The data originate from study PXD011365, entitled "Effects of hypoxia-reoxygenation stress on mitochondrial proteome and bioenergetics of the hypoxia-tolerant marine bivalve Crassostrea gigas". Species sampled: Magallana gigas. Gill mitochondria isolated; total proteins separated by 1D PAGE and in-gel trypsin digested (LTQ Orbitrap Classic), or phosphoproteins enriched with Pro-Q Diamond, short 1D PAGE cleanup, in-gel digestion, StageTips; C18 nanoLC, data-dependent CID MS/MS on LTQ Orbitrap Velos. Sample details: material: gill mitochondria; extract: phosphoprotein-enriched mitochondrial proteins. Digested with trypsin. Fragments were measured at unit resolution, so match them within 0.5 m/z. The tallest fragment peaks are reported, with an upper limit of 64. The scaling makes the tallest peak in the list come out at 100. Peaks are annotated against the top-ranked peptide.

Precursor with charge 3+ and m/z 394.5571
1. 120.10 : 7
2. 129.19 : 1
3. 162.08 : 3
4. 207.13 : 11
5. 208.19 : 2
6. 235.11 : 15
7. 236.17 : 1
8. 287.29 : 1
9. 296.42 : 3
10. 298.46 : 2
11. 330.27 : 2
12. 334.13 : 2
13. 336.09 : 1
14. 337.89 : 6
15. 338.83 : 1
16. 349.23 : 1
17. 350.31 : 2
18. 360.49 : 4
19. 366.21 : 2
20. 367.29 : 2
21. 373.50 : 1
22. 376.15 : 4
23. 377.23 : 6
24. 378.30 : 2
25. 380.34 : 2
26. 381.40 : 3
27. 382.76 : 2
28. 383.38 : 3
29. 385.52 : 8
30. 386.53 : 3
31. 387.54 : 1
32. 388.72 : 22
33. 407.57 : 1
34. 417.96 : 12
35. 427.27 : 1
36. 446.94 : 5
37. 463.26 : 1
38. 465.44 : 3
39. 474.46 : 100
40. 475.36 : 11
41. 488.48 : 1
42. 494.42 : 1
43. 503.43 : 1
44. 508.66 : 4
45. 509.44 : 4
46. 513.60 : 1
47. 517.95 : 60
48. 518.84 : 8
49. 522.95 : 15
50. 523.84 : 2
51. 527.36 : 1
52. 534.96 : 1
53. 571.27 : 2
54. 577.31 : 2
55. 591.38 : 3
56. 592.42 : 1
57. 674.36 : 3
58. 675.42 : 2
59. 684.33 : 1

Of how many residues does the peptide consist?
10 residues long.

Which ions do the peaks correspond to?
y6^2 = 360.49, y7^2 = 417.96, y8^2 = 474.46, y9^2 = 517.95, b2 = 235.11, a2 = 207.13

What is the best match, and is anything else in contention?
FSIDKPSFIK - near certain

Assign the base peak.
m/z 474.46 is y8^2: the last 8 residues (IDKPSFIK), charge 2+.

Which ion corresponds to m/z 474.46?
That peak, m/z 474.46, is y8^2: the last 8 residues (IDKPSFIK), charge 2+.